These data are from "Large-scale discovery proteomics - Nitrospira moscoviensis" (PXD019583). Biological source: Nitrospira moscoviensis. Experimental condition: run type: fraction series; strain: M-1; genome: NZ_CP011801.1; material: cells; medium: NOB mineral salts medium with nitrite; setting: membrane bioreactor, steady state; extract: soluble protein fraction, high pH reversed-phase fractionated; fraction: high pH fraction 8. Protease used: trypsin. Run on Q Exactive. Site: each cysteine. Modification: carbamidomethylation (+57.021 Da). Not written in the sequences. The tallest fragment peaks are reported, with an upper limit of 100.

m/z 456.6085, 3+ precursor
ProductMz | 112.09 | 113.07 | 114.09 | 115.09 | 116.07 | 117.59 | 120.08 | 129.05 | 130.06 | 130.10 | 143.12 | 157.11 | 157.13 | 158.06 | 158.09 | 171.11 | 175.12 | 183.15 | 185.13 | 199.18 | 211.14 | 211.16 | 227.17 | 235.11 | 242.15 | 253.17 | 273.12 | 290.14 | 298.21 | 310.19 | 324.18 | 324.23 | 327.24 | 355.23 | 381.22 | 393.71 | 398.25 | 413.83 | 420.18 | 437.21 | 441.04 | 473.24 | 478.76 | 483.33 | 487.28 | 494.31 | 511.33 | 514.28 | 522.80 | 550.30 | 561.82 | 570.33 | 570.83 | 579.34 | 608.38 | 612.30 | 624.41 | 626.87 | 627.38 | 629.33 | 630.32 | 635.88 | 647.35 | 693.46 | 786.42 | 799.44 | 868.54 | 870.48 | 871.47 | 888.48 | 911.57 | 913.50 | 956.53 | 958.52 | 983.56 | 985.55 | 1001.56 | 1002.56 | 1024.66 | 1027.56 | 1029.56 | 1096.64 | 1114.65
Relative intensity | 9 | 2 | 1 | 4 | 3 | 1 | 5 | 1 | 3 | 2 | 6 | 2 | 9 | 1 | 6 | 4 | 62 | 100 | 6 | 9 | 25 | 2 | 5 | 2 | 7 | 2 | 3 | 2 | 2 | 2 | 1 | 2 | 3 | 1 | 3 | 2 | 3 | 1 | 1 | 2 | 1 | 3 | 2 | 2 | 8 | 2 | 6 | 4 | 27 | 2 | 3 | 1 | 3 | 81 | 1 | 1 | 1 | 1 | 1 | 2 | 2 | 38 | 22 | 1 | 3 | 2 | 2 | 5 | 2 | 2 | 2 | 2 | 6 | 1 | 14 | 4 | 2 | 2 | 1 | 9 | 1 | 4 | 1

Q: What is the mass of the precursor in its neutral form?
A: The calculation (m/z − 1.00728) × 3 returns 1366.804 Da.

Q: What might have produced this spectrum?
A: PILAGLRPLFDR (prob. 0.99)

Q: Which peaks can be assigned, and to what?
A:
* 183.15 = a2
* 579.34 = y10(2+)
* 175.12 = y1
* 635.88 = y11(2+)
* 522.80 = y9(2+)
* 211.14 = b2
* 647.35 = y5
* 112.09 = immonium R-17
* 199.18 = int. IL-28
* 1027.56 = y9-17
* 157.13 = int. LA-28
* 487.28 = y8(2+)
* 242.15 = int. LAG
* 185.13 = int. LA
* 956.53 = y8-17
* 158.09 = y1-17
* 143.12 = int. GL-28
* 120.08 = immonium F
* 227.17 = int. IL
* 171.11 = int. GL
* 514.28 = y9-17(2+)
* 786.42 = y6-17
* 570.83 = y10-17(2+)
* 273.12 = y2-17
* 473.24 = int. PLFD
* 398.25 = int. AGLR
* 630.32 = y5-17
* 157.11 = y1-18
* 437.21 = y3
* 393.71 = y6-17(2+)
* 324.23 = b3
* 290.14 = y2
* 550.30 = y4
* 478.76 = y8-17(2+)
* 298.21 = int. ILA
* 629.33 = y5-18
* 355.23 = int. ILAG
* 324.18 = y5(2+)
* 570.33 = y10-18(2+)
* 420.18 = y3-17

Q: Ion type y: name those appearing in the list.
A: y1, y2, y3, y4, y5, y8, y9, y10 and y11.